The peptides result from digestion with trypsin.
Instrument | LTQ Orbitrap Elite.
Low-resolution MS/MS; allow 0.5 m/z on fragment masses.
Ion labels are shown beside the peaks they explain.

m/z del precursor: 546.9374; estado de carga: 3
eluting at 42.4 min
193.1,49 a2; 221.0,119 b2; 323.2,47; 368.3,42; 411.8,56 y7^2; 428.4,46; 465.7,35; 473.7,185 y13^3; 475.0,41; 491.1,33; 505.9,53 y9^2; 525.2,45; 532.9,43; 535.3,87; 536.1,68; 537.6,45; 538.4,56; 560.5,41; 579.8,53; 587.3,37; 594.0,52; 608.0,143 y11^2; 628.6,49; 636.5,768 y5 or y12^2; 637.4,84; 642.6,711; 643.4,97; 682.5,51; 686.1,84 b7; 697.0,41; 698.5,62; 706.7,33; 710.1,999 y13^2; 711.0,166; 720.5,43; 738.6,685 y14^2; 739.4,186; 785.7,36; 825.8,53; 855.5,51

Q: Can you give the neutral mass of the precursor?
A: Neutral mass = 3 × (m/z − 1.00728) = 1637.790 Da.

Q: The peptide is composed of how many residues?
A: Its length is 15 residues.

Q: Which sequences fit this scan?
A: YGFGGFGMSVYTPKK
Match confidence: 0.99
Lower-ranked matches: none

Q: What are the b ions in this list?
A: b2 and b7.

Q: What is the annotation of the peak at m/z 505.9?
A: You are looking at y9^2 at m/z 505.9, which corresponds to the last 9 residues (GMSVYTPKK), charge 2+.

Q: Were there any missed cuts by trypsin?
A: Total missed: 1 (after K14).

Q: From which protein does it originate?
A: Uncharacterized protein (Tb11.01.1840, Q383S1), residues 39 to 53.